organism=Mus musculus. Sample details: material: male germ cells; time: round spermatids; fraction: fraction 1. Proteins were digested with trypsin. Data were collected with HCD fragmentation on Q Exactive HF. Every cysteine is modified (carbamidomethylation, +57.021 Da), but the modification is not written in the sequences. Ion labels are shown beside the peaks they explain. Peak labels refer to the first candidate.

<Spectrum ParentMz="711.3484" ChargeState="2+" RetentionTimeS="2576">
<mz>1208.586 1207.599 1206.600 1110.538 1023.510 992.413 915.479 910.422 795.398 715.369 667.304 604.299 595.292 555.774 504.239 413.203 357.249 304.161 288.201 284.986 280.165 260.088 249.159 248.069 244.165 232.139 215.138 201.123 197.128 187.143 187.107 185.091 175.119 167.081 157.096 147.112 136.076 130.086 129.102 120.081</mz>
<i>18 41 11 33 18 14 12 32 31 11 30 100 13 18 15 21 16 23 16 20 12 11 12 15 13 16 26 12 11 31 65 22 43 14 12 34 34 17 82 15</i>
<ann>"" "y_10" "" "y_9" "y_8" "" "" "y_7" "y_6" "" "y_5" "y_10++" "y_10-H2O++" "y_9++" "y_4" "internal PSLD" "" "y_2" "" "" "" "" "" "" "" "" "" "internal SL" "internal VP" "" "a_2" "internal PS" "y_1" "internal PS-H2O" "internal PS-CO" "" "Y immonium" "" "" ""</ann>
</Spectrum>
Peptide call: DVPSLDKYAEER [very strong]
PTMs: none; Elemental formula: C61H96N16O23; Precursor mass error: -0.8 ppm; Matched intensity: 59%; Bond coverage: 9 of 11; Source protein: General transcription factor IIH subunit 4 (Gtf2h4, O70422); Location: 145-156; Organism: Mus musculus